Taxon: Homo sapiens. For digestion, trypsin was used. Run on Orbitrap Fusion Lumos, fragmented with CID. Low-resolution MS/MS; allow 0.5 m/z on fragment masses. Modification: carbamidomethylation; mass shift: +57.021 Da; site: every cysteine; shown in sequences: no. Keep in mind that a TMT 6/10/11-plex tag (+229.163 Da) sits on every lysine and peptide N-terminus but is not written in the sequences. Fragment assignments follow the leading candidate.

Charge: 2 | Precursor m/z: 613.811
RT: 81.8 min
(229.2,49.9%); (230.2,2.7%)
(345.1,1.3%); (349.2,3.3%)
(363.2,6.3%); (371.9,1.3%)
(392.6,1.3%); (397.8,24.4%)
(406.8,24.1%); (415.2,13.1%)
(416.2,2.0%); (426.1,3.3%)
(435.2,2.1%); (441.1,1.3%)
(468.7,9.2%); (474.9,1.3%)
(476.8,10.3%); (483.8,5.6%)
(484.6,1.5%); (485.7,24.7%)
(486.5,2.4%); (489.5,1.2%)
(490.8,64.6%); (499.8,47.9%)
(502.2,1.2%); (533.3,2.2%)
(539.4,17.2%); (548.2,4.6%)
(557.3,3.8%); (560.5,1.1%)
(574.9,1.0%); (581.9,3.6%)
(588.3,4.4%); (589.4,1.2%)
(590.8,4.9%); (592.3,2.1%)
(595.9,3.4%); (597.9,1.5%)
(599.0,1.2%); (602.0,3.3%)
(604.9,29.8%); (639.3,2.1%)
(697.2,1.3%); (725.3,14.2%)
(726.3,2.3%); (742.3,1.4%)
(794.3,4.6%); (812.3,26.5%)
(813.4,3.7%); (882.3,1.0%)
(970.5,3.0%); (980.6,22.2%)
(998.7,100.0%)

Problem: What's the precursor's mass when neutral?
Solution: In daltons, 1225.607, from (m/z − 1.00728) × 2.

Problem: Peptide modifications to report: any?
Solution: Negative.

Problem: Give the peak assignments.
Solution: 229.2 -> y2 +PI, 415.2 -> y3 +W, 639.3 -> y5 +HS, 588.3 -> b3 +DGW, 725.3 -> b4 +H, 363.2 -> b4^2, 812.3 -> b5 +S, 406.8 -> b5^2, 499.8 -> b6^2 +W, 548.2 -> b7^2 +P, 794.3 -> b5-H2O, 397.8 -> b5-H2O^2, 490.8 -> b6-H2O^2, 539.4 -> b7-H2O^2, 970.5 -> a6, 604.9 -> parent-H2O^2, 416.2 -> y3 13C, 589.4 -> b3 13C, 726.3 -> b4 13C, 813.4 -> b5 13C

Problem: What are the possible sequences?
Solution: DGWHSWPI
Match confidence: 99%

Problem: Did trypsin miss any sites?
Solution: None were missed.

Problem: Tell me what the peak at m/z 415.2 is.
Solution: Peak at m/z 415.2, assigned y3: the last 3 residues (WPI), charge 1+.